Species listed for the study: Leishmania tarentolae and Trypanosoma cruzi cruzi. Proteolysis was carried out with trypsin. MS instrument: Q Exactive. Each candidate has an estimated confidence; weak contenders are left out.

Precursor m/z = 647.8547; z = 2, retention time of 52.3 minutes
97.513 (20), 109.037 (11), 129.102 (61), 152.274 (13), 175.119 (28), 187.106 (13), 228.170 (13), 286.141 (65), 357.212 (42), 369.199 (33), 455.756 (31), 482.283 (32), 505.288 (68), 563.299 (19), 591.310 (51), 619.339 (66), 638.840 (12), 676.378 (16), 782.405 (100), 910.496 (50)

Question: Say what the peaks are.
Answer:
175.119,y_1
228.170,int VK
286.141,b_3
369.199,y_3
455.756,y_7^2+
482.283,y_4
505.288,y_8^2+
591.310,y_10^2+
619.339,y_5
638.840,prec-H2O^2+
676.378,b_6
782.405,y_6
910.496,y_7

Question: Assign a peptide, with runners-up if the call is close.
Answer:
1. IGDVKYHLGHR | 99%

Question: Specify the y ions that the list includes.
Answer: y1, y3, y4, y5, y6, y7, y8 and y10.

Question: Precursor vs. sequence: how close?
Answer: We calculate m/z 647.8544, so the error is +0.5 ppm.